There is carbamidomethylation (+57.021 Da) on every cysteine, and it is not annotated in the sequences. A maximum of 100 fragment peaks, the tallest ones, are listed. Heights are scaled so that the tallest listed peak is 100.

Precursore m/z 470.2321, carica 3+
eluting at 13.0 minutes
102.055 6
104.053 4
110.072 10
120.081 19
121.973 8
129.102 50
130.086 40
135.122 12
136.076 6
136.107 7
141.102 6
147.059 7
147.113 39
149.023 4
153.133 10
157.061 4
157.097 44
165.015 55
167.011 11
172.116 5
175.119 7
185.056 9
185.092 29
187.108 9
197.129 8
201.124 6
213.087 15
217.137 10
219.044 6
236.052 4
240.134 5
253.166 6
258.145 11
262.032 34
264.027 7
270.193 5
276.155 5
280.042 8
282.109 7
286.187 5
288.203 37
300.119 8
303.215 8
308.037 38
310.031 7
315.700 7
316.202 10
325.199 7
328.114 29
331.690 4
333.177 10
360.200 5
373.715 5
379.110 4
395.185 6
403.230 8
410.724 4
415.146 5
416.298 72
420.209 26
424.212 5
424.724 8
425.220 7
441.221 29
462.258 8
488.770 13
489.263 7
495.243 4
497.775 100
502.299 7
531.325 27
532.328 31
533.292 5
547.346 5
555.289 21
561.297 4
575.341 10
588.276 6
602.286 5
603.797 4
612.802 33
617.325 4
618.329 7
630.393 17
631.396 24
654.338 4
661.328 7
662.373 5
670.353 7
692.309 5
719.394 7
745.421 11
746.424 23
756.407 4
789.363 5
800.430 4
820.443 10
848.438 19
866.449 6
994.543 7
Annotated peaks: y1 at 147.11, y2 at 276.16, y3 at 333.18, y4 at 420.21, y5 at 533.29, y6 at 670.35, y9 at 994.54, y9^2+ at 497.78, y10^2+ at 555.29, y11^2+ at 612.80, y12^2+ at 661.33, y12^3+ at 441.22, b2 at 185.09, b3 at 300.12, b4 at 415.15, b9^2+ at 495.24, y1-H2O at 129.10, y1-NH3 at 130.09, y2-H2O at 258.15, y9-H2O^2+ at 488.77, y9-NH3^2+ at 489.26, y11-H2O^2+ at 603.80, b3-H2O at 282.11, a2 at 157.10, PAR internal at 325.20, PDD internal at 328.11, PARH internal at 462.26, PARHI internal at 575.34, PARHIS internal at 662.37, imm. E at 102.06, imm. H at 110.07
Assignment: SPDDPARHISGEK
Confidence in the match: very high
Modified residues: none
Elemental formula: C58H93N19O22
Monoisotopic mass: 1407.6743 Da
Precursor error: +0.2 ppm
Matched intensity: 43%
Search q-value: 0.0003
Protein: Beta-enolase (Eno3, P21550)
Location: 263-275
Taxon: Mus musculus
Precursor neutral mass: 1407.674 Da

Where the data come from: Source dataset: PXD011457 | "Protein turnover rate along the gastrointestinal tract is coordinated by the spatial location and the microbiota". Source species: Mus musculus. Recorded for this sample: treatment: germ-free. The digesting enzyme was trypsin. Spectra were acquired by HCD fragmentation.